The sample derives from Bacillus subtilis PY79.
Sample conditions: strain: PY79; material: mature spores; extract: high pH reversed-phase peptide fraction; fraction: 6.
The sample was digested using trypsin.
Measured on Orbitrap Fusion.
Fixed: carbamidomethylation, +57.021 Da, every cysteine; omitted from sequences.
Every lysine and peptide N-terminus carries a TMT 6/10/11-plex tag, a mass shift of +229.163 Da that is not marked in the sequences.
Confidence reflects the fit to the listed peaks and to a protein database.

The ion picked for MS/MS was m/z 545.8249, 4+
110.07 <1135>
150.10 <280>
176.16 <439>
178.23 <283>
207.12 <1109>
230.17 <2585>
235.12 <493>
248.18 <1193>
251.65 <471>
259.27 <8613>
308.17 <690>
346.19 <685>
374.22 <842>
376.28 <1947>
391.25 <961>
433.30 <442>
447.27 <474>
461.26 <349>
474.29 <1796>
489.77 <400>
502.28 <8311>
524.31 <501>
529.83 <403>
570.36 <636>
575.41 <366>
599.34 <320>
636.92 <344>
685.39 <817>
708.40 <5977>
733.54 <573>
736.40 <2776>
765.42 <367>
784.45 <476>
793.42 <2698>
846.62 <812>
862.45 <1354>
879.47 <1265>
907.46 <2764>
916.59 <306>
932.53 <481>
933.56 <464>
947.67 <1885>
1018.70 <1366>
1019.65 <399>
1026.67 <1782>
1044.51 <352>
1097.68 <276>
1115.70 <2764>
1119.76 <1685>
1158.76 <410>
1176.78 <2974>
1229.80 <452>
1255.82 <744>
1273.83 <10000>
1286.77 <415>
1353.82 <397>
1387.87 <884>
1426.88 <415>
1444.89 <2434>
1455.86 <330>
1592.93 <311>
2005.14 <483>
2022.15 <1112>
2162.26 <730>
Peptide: SGQPHGNPGTATLKK 99%
Chemical formula: C87[13C]12H165N24[15N]3O27
Precursor mass error: +1.1 ppm
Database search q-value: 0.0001
Protein: Putative dipeptidase YkvY (ykvY, O31689)
Location: 201-215
Species: Bacillus subtilis
Precursor neutral mass: 2179.270 Da
Order not fixed by the main ion series: S1-G2
Peaks accounted for: {"Imm-H": 110.07, "internal PH-CO": 207.12, "whole tag": 230.17, "internal PH": 235.12, "b2": 374.22, "y1": 376.28, "a3": 474.29, "b3": 502.28, "b4": 599.34, "a5": 708.40, "y2": 733.54, "b5": 736.40, "a6": 765.42, "b6": 793.42, "y3": 846.62, "a7": 879.47, "b7": 907.46, "y4": 947.67, "y5": 1018.70, "b9-NH3": 1044.51, "y6": 1119.76, "y7-H2O": 1158.76, "y7": 1176.78, "y8-H2O": 1255.82, "y8": 1273.83, "y9": 1387.87, "y10-H2O": 1426.88, "y10": 1444.89}